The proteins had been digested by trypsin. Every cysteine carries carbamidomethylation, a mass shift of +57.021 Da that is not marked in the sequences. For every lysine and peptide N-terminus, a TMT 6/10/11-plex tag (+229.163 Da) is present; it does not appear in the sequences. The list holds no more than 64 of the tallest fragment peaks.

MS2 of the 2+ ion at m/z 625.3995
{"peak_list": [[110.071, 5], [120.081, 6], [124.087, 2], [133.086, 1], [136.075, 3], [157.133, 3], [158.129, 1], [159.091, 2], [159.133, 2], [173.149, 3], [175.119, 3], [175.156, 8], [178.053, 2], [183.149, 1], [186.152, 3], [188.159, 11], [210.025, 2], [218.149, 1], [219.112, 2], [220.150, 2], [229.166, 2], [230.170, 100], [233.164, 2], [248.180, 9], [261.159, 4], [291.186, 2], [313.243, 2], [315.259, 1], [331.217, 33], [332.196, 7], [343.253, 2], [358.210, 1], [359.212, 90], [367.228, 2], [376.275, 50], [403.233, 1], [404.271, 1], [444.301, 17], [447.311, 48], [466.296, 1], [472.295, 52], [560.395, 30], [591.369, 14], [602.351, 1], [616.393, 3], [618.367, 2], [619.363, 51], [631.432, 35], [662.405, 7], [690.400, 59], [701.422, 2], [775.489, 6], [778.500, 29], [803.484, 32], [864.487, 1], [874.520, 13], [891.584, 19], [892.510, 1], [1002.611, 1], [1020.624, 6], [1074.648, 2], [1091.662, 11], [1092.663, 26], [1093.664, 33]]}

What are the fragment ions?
{"376.275": "y1", "447.311": "y2", "560.395": "y3", "631.432": "y4", "778.500": "y5", "891.584": "y6", "359.212": "b1", "472.295": "b2", "619.363": "b3", "690.400": "b4", "803.484": "b5", "874.520": "b6", "331.217": "a1", "444.301": "a2", "591.369": "a3", "662.405": "a4", "775.489": "a5", "616.393": "parent-H2O 2+", "219.112": "internal FA", "233.164": "internal LF-CO", "261.159": "internal LF", "332.196": "internal LFA", "403.233": "internal FALA", "120.081": "immonium F", "230.170": "cleaved tag"}

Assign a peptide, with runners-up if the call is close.
#1 ELFALAK [confident, 99%]

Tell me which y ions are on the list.
y1, y2, y3, y4, y5 and y6.

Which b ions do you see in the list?
b1, b2, b3, b4, b5 and b6.

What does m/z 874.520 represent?
m/z 874.520 is due to b6, that is, the first 6 residues (ELFALA), charge 1+.